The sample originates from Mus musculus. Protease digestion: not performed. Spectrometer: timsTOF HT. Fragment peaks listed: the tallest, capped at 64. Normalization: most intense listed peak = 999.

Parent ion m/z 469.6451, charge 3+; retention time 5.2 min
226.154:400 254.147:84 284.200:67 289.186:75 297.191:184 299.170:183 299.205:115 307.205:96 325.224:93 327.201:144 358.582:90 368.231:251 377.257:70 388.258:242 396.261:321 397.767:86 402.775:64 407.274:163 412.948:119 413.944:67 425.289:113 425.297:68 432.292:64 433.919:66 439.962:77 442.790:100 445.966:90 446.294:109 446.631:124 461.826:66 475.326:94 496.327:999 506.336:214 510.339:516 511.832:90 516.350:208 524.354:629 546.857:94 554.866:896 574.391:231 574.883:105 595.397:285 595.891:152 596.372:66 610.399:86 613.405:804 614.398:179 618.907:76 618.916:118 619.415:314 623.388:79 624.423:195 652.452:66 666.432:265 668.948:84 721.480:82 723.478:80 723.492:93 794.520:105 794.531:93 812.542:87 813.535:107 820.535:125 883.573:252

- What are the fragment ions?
  289.186,y3+ +AKA
388.258,y4+ +V
516.350,y5+ +K
613.405,y6+ +P
307.205,y6++
812.542,y8+ +AK
883.573,y9+ +A
506.336,y10++ +K
554.866,y11++ +P
618.907,y12++ +K
445.966,y13+++ +V
299.205,b3+ +AVK
396.261,b4+ +P
524.354,b5+ +K
595.397,b6+ +A
666.432,b7+ +A
794.520,b8+ +K
397.767,b8++
446.294,b9++ +P
510.339,b10++ +K
596.372,y6-NH3+
610.399,y12-NH3++
226.154,int KP
297.191,int PKA
325.224,int VKP
368.231,int PKAA
425.289,int KPKA
496.327,int PKAAK

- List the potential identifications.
  AVKPKAAKPKVAKA
P(correct): 99%